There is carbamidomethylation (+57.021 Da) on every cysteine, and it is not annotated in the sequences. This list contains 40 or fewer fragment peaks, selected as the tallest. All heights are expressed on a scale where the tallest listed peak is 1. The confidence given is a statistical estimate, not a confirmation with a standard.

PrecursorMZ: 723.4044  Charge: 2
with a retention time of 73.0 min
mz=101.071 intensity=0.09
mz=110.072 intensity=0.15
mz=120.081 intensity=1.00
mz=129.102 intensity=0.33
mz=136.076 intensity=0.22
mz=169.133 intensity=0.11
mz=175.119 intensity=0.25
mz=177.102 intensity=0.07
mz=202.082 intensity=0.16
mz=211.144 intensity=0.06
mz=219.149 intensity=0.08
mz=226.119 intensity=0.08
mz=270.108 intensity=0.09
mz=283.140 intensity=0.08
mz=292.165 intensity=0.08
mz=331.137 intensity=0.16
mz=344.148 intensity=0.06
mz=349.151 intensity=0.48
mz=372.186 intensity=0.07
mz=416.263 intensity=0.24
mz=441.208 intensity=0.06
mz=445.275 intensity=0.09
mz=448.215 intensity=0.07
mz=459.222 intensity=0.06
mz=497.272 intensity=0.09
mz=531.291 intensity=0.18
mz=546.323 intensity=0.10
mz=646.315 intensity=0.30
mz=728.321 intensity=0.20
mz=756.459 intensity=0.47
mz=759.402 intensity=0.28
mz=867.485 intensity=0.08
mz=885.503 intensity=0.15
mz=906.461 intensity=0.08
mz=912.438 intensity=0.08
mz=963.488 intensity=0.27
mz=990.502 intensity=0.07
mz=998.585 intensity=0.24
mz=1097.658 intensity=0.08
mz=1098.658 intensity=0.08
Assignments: 445.275 [y4] | 546.323 [y5 +T] | 756.459 [y7 +PL] | 885.503 [y8 +E] | 998.585 [y9 +I] | 1097.658 [y10 +V] | 202.082 [b2 +NS] | 349.151 [b3 +F] | 448.215 [b4 +V] | 129.102 [y1-H2O] | 867.485 [y8-H2O] | 331.137 [b3-H2O] | 211.144 [int PL] | 497.272 [int PLTGQ] | 101.071 [Imm-Q] | 120.081 [Imm-F] | 1098.658 [y10 M+1]
Match: NSFVIEPLTGQIK (99%)
Modified residues: none
Chemical formula: C66H108N16O20
Monoisotopic mass: 1444.7926 Da
Precursor error: +1.2 ppm
Share of listed intensity explained: 54%
Backbone bonds with an ion: 7 of 12
Precursor neutral mass: 1444.794 Da
Order not fixed by the main ion series: N1-S2, P7-L8, G10-K13

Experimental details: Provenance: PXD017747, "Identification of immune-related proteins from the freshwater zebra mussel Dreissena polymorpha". The sample comes from Dreissena polymorpha. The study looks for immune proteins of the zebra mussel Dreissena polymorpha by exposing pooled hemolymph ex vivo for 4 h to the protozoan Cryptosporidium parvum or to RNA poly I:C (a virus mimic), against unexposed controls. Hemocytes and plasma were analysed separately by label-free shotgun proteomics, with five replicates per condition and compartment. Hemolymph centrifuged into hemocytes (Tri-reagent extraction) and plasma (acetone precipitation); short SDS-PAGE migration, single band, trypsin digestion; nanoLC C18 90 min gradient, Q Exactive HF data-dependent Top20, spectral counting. Protease used: trypsin. The spectra were recorded on Q Exactive HF.